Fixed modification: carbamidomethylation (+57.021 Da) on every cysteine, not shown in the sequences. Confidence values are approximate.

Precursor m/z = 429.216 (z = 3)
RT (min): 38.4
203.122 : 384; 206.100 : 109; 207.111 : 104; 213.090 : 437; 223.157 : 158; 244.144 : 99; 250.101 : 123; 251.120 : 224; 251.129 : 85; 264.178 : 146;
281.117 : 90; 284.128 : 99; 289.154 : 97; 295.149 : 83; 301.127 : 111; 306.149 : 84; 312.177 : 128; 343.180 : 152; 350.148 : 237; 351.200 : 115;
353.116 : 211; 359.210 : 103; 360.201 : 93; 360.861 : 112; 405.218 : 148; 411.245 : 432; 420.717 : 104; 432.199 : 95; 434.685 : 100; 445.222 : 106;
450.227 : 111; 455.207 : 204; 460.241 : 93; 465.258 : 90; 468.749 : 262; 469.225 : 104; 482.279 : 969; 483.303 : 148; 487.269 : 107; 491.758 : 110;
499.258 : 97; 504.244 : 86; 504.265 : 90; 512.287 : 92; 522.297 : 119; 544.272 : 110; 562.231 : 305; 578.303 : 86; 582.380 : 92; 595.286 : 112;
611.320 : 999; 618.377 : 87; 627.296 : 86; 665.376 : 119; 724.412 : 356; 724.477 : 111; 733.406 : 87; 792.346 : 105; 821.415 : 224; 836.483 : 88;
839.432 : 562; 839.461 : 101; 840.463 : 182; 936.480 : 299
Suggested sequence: FMAPDIEAVHR (99%)
Elemental formula: C57H88N16O16S; Backbone bonds with an ion: 8 of 10; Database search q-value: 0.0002; Precursor neutral mass: 1284.626 Da; Order not shown by the fragments: F1-M2, H10-R11
Peaks accounted for:
203.122 : 384 <?>; 206.100 : 109 <?>; 207.111 : 104 <?>; 213.090 : 437 <?>; 223.157 : 158 <?>; 244.144 : 99 <?>; 250.101 : 123 <?>; 251.120 : 224 <a2>; 251.129 : 85 <?>; 264.178 : 146 <?>;
281.117 : 90 <?>; 284.128 : 99 <?>; 289.154 : 97 <?>; 295.149 : 83 <y2-NH3>; 301.127 : 111 <?>; 306.149 : 84 <?>; 312.177 : 128 <y2>; 343.180 : 152 <?>; 350.148 : 237 <b3>; 351.200 : 115 <?>;
353.116 : 211 <?>; 359.210 : 103 <?>; 360.201 : 93 <?>; 360.861 : 112 <?>; 405.218 : 148 <?>; 411.245 : 432 <y3>; 420.717 : 104 <?>; 432.199 : 95 <?>; 434.685 : 100 <?>; 445.222 : 106 <?>;
450.227 : 111 <?>; 455.207 : 204 <?>; 460.241 : 93 <y8-NH3 2+>; 465.258 : 90 <y4-NH3>; 468.749 : 262 <y8 2+>; 469.225 : 104 <?>; 482.279 : 969 <y4>; 483.303 : 148 <?>; 487.269 : 107 <?>; 491.758 : 110 <?>;
499.258 : 97 <?>; 504.244 : 86 <?>; 504.265 : 90 <y9 2+>; 512.287 : 92 <?>; 522.297 : 119 <?>; 544.272 : 110 <?>; 562.231 : 305 <b5>; 578.303 : 86 <?>; 582.380 : 92 <?>; 595.286 : 112 <?>;
611.320 : 999 <y5>; 618.377 : 87 <?>; 627.296 : 86 <?>; 665.376 : 119 <?>; 724.412 : 356 <y6>; 724.477 : 111 <?>; 733.406 : 87 <?>; 792.346 : 105 <?>; 821.415 : 224 <y7-H2O>; 836.483 : 88 <?>;
839.432 : 562 <y7>; 839.461 : 101 <?>; 840.463 : 182 <?>; 936.480 : 299 <y8>

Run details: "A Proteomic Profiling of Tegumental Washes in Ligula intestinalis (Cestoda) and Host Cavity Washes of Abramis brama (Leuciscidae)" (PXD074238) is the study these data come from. Conditions of this sample: extract: PBS wash with protease inhibitors. Protease for the digest: trypsin. These spectra were measured on timsTOF Pro.